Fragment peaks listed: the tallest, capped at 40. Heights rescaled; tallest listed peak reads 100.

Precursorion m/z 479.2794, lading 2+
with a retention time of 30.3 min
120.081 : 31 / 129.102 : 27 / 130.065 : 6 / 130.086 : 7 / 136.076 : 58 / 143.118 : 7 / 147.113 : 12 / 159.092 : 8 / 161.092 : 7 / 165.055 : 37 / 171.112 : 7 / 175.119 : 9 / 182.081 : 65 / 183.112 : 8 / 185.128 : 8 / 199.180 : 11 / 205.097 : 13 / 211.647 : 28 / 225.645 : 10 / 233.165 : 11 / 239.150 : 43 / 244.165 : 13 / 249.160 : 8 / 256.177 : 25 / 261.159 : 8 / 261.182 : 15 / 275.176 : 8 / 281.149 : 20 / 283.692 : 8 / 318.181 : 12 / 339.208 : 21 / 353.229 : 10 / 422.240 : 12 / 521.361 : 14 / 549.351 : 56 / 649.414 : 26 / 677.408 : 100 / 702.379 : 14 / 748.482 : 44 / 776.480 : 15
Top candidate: unidentified
Measured neutral mass: 956.544 Da

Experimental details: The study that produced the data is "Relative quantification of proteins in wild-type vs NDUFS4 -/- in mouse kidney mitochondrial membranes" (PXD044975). The sample was obtained from Mus musculus. Conditions of this sample: material: kidney mitochondrial membranes; genotype: Ndufs4 knockout (-/-); health: Leigh syndrome model; time: age 4-5 weeks. Proteolysis: trypsin. Instrument: Q Exactive HF (fragmentation by HCD).